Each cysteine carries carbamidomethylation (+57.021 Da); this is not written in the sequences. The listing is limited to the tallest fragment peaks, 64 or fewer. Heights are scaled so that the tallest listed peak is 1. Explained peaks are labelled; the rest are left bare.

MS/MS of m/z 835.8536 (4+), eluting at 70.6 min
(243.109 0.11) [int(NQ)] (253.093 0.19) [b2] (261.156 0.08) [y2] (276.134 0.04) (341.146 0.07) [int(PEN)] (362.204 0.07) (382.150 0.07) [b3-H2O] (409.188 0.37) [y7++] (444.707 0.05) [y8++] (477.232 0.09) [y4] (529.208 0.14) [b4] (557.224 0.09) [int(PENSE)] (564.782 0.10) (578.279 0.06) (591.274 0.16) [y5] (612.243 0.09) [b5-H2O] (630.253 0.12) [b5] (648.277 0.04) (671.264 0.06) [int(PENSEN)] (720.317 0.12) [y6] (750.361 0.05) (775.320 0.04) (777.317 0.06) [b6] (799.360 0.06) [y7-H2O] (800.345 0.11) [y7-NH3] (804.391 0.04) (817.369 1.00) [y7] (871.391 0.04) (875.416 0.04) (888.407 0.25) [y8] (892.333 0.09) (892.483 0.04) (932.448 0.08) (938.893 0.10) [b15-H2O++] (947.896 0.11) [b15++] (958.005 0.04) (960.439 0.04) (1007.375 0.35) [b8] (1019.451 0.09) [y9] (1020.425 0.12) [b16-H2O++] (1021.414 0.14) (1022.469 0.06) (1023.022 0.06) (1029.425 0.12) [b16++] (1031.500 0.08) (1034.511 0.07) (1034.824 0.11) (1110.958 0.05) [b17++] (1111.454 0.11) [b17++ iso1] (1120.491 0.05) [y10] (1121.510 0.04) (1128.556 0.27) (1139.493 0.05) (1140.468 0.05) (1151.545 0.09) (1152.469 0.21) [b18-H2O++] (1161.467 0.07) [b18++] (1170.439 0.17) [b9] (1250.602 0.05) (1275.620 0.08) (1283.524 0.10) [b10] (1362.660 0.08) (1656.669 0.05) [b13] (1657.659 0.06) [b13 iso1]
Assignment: HDFETFDDYINQMHTYYTMAPENSENK
Confidence: 99%
Modified residues: none | Chemical formula: C146H202N36O51S2 | Theoretical neutral mass: 3339.3761 Da | Error: +2.7 ppm | Explained intensity: 71% | Backbone bonds with an ion: 18 of 26 | Precursor neutral mass: 3339.385 Da | Residues the ladder does not order: H1-D2, F3-E4, N11-M13, H14-T15, S24-E25, N26-K27

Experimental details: Proteins were subjected to digestion with trypsin. Fragmentation method: HCD.